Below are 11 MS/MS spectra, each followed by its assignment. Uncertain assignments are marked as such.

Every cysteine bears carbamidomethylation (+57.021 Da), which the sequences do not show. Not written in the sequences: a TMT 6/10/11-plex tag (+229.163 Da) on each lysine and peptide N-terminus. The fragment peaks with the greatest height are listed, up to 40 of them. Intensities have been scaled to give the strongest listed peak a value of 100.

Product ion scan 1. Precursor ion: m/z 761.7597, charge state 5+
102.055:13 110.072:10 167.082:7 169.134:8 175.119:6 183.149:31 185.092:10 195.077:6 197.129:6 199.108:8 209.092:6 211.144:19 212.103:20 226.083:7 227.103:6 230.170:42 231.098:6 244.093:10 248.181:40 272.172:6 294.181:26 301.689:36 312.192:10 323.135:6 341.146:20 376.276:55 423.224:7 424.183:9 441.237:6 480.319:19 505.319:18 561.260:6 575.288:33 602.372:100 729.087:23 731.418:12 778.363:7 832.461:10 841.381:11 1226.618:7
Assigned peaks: none made
Best match: none found
Measured neutral mass: 3803.762 Da

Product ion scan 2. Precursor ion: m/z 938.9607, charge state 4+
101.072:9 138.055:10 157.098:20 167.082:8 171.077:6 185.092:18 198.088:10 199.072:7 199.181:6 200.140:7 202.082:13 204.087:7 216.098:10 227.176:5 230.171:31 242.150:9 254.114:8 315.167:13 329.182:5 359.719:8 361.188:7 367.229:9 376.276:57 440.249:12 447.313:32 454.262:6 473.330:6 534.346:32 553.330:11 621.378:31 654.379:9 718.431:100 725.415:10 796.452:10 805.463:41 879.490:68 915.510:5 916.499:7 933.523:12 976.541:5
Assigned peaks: none made
Best match: unassigned
Measured neutral mass: 3751.814 Da

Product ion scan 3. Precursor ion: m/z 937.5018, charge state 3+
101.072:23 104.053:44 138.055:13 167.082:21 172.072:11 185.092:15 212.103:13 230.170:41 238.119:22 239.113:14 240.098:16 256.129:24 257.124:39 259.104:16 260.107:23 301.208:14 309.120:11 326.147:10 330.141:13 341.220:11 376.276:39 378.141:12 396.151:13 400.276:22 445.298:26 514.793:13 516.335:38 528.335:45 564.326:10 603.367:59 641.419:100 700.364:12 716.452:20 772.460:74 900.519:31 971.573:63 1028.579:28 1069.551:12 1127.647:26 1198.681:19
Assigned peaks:
y1	376.276
y8	1069.551
b1	301.208
b2	400.276
b3	528.335
b4	641.419
b5	772.460
b6	900.519
b7	1028.579
b8	1127.647
b9	1198.681
y2-H3PO4	445.298
y3-H3PO4	516.335
y4-H3PO4	603.367
y5-H3PO4	716.452
y8-H3PO4	971.573
PS-H2O internal	167.082
NG internal	172.072
PS internal	185.092
PSA-H2O internal	238.119
PSA internal	256.129
QQ internal	257.124
SNG internal	259.104
MQ internal	260.107
ASNG internal	330.141
VQL internal	341.220
Q immonium	101.072
M immonium	104.053
whole tag	230.170
Best match: AVQLMQQVASNGATLPSALSAS[Phospho]K - 99%
Source protein: BAR/IMD domain-containing adapter protein 2 (BAIAP2, Q9UQB8); Taxon: Homo sapiens; Measured neutral mass: 2809.484 Da; Residues whose order the peaks leave open: S10-L15, P16-S22

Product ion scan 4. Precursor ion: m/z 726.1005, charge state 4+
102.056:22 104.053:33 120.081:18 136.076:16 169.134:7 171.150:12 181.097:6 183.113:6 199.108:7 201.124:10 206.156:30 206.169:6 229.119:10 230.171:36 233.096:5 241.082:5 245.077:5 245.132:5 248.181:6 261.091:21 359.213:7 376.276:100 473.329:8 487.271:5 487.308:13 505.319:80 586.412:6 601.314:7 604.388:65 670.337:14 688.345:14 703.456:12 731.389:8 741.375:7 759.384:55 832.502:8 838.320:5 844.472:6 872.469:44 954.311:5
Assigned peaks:
y1	376.276
y2	505.319
y3	604.388
y4	703.456
y5	832.502
b1	359.213
b2	487.271
b3	601.314
b4	688.345
b5	759.384
b6	872.469
y2-H2O	487.308
b4-H2O	670.337
b5-H2O	741.375
a5	731.389
a6	844.472
PT-H2O internal	181.097
PT internal	199.108
EV-CO internal	201.124
EV internal	229.119
ME-CO internal	233.096
DE internal	245.077
LM internal	245.132
ME internal	261.091
E immonium	102.056
M immonium	104.053
whole tag	230.171
Best match: EQNSALPTS[Phospho]SQDEELMEVVEK - 40%; or EQNSALPTSS[Phospho]QDEELMEVVEK - 40%; or EQNSALPT[Phospho]SSQDEELMEVVEK - 20%
Same sequence; the site is what is uncertain.
Source protein: Serine/arginine repetitive matrix protein 2 (SRRM2, Q9UQ35); Taxon: Homo sapiens; Measured neutral mass: 2900.373 Da

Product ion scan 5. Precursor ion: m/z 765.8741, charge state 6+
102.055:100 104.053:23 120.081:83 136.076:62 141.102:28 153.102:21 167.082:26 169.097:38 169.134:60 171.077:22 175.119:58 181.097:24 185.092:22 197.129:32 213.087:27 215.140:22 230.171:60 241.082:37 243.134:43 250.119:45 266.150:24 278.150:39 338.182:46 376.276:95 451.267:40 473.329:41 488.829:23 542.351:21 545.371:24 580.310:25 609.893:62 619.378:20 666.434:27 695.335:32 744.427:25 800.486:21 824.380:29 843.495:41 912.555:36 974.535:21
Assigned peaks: none made
Best match: none found
Measured neutral mass: 4589.201 Da

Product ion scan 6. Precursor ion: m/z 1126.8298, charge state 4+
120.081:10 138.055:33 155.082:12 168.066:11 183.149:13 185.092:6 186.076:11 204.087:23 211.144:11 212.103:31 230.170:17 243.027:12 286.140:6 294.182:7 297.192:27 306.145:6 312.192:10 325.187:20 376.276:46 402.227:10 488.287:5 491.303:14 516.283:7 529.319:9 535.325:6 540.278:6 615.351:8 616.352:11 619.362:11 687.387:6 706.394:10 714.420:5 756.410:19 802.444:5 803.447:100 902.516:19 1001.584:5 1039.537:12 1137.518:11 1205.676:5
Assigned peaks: none made
Best match: unassigned
Measured neutral mass: 4503.290 Da

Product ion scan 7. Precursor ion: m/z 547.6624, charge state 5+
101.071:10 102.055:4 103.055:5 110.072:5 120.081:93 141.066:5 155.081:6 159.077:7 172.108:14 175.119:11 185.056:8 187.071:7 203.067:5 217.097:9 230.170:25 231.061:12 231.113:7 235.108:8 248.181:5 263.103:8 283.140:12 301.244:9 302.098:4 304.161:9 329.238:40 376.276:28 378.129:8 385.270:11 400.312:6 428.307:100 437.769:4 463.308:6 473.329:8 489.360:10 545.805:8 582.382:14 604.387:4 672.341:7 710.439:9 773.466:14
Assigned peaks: none made
Best match: not identified
Measured neutral mass: 2733.276 Da

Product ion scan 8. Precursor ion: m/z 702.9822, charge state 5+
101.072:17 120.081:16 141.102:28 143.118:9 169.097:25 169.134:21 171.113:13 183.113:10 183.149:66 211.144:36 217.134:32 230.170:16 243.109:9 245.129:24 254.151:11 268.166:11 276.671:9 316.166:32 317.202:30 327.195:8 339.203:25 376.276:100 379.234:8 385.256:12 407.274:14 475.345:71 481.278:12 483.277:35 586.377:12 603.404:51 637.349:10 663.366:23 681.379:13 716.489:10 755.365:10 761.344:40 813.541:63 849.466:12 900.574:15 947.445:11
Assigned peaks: none made
Best match: unknown
Measured neutral mass: 3509.875 Da

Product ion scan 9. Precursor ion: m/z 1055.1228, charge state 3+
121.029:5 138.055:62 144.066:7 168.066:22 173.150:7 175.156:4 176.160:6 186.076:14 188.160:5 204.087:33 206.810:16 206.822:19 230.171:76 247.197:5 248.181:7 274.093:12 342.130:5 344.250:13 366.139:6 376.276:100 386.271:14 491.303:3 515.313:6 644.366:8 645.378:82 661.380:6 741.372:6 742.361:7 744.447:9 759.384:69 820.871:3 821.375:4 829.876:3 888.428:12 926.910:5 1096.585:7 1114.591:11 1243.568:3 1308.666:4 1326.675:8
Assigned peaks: none made
Best match: unassigned
Measured neutral mass: 3162.347 Da

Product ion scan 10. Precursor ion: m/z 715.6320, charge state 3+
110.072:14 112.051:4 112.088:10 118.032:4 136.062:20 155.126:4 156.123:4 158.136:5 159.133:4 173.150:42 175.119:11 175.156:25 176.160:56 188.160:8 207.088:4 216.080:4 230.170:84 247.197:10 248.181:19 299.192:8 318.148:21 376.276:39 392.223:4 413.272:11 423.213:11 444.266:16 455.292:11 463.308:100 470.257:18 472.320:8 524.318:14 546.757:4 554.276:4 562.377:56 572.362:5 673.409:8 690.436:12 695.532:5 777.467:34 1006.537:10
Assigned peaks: none made
Best match: no peptide assigned
Measured neutral mass: 2143.874 Da

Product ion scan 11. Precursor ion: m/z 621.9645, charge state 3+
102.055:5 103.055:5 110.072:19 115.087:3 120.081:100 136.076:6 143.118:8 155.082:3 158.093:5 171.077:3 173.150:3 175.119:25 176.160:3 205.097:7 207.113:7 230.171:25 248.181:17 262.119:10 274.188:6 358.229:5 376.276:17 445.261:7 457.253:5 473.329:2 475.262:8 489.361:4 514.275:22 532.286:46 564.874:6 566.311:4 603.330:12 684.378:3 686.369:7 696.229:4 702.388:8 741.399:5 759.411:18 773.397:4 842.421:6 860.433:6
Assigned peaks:
y1	175.119
y2	274.188
y5	475.262
y8	702.388
y9	759.411
b1	358.229
b2	445.261
b4	603.330
y1-NH3	158.093
y5-H2O	457.253
y8-H2O	684.378
y9-H2O	741.399
b5-H2O	686.369
b6-H2O	773.397
b7-H3PO4	860.433
FG internal	205.097
FGG internal	262.119
F immonium	120.081
whole tag	230.171
Best match: QSSATSS[Phospho]FGGLGGGSVR - 35%; or QSSAT[Phospho]SSFGGLGGGSVR - 30%; or QSSATS[Phospho]SFGGLGGGSVR - 25%; or QSS[Phospho]ATSSFGGLGGGSVR - 10%
Same sequence; the site is what is uncertain.
Source protein: Keratin, type I cytoskeletal 19 (KRT19, P08727); Taxon: Homo sapiens; Measured neutral mass: 1862.872 Da

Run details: organism=Homo sapiens. The peptides were measured on Q Exactive.